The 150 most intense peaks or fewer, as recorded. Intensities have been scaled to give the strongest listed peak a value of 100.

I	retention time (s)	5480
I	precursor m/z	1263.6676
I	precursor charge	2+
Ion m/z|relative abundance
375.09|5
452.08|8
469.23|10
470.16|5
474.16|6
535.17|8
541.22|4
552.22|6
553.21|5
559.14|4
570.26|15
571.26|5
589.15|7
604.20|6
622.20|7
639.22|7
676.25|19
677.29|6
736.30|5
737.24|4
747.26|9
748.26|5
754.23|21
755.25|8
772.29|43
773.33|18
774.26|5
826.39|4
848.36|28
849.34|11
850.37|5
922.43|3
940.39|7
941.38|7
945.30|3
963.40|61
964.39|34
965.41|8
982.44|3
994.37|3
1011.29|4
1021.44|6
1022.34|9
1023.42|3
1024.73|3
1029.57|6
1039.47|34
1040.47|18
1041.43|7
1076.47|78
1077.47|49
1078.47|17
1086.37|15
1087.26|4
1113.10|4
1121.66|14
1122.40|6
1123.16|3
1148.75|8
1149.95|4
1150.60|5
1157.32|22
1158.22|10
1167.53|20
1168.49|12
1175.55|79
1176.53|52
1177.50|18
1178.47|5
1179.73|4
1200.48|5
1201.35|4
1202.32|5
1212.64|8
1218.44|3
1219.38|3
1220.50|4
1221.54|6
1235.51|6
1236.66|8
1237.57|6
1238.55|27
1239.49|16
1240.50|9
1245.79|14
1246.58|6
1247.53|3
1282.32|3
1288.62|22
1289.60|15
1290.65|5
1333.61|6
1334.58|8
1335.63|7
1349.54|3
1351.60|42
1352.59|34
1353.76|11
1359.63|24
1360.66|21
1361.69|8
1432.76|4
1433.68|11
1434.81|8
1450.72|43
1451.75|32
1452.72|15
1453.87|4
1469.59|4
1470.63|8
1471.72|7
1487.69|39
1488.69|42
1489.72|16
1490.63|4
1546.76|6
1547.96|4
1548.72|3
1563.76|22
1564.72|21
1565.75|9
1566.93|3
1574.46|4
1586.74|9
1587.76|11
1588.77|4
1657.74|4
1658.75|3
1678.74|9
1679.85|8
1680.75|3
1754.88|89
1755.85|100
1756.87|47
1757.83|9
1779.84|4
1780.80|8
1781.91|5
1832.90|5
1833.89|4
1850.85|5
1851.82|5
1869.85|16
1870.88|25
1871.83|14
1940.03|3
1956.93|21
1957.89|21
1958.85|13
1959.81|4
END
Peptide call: (cam)-GVAALTSDPAVQAIVLDTASDVLDK [tentative]
Precursor neutral mass: 2525.321 Da
Fragment matches:
- y(17) M+1, 1755.85
- y(17), 1754.88
- y(11), 1175.55
- y(10), 1076.47
- y(9), 963.40
- y(11) M+1, 1176.53
- y(10) M+1, 1077.47
- b(8), 772.29
- b(15), 1450.72
- b(14), 1351.60
- y(14) M+1, 1488.69
- y(14), 1487.69
- b(14) M+1, 1352.59
- y(9) M+1, 964.39
- b(11), 1039.47
- b(15) M+1, 1451.75
- y(8), 848.36
- b(13), 1238.55
- y(13), 1359.63
- y(12), 1288.62
- b(16), 1563.76
- y(23)(2+), 1157.32
- y(19), 1956.93
- y(19) M+1, 1957.89
- y(13) M+1, 1360.66
- b(8)-H2O, 754.23
- b(16) M+1, 1564.72
- b(12), 1167.53
- y(6), 676.25
- b(8) M+1, 773.33
- b(11) M+1, 1040.47
- b(13) M+1, 1239.49
- y(18), 1869.85
- b(6), 570.26
- y(12) M+1, 1289.60
- y(22)(2+), 1121.66
- b(12) M+1, 1168.49
- b(15)-NH3, 1433.68
- y(8) M+1, 849.34
- y(15) M+1, 1587.76
- b(5), 469.23
- y(7), 747.26
- y(15), 1586.74
- b(17), 1678.74
- b(14)-NH3, 1334.58
- b(17) M+1, 1679.85
- b(8)-H2O M+1, 755.25
- b(15)-NH3 M+1, 1434.81
- b(10), 940.39
- y(5), 589.15
- b(14)-NH3 M+1, 1335.63
- b(7)-H2O, 639.22
- b(16)-NH3, 1546.76
- b(6)-H2O, 552.22
- y(6) M+1, 677.29
- b(13)-NH3, 1221.54
- b(11)-H2O, 1021.44
- b(14)-H2O, 1333.61
- y(4), 474.16
- y(3), 375.09
- y(7) M+1, 748.26
- b(19)-H2O, 1832.90
- b(19), 1850.85
- b(16)-NH3 M+1, 1547.96
- b(15)-H2O, 1432.76
- y(16), 1657.74
- b(13)-H2O, 1220.50
- b(18), 1779.84
- y(16) M+1, 1658.75
- b(10)-H2O, 922.43
- y(9)-H2O, 945.30

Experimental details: Proteins were digested with trypsin. Fragmentation | CID. Low-resolution MS/MS; allow 0.5 m/z on fragment masses.